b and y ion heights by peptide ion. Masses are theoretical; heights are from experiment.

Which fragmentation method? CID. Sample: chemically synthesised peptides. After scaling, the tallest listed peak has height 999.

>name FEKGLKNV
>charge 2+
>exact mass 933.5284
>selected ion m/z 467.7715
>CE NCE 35
Product m/z	abundance	Annotation
232.1292	220	y2+
277.1183	380	b2+
329.7159	240	y6++
352.2105	120	b6++
360.2242	170	y3+
394.2372	999	y7++
405.2133	80	b3+
409.2320	869	b7++
462.2347	30	b4+
473.3082	20	y4+
530.3297	380	y5+
575.3188	310	b5+
658.4246	739	y6+
703.4138	509	b6+
787.4672	70	y7+
817.4567	30	b7+

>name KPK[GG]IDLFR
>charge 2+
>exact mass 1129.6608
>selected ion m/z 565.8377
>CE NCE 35
Product m/z	abundance	Annotation
175.1190	40	y1+
226.1550	30	b2+
322.1874	20	y2+
435.2714	380	y3+
453.2638	50	y6++
468.2929	30	b3+
501.7902	999	y7++
550.2984	90	y4+
581.3770	20	b4+
663.3824	120	y5+
696.4039	190	b5+
809.4880	20	b6+
905.5203	110	y6+
956.5564	50	b7+
1002.5731	160	y7+

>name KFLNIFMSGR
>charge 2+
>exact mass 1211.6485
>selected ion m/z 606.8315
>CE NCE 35
Product m/z	abundance	Annotation
175.1190	20	y1+
232.1404	20	y2+
276.1707	50	b2+
319.1725	60	y3+
355.6863	10	y6++
389.2547	50	b3+
412.7078	10	y7++
447.7489	10	b7++
450.2129	100	y4+
469.2498	30	y8++
503.2976	40	b4+
519.7757	30	b9++
542.7841	110	y9++
597.2814	999	y5+
616.3817	50	b5+
710.3654	140	y6+
763.4501	20	b6+
824.4083	230	y7+
894.4906	40	b7+
937.4924	380	y8+
981.5226	10	b8+
1038.5441	30	b9+
1084.5608	440	y9+

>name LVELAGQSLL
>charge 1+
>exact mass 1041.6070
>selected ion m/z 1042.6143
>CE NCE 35
Product m/z	abundance	Annotation
342.2024	40	b3+
455.2864	40	b4+
460.2766	20	y4+
517.2980	60	y5+
526.3235	140	b5+
583.3450	80	b6+
588.3351	110	y6+
701.4192	120	y7+
711.4036	390	b7+
798.4356	529	b8+
830.4618	120	y8+
911.5197	999	b9+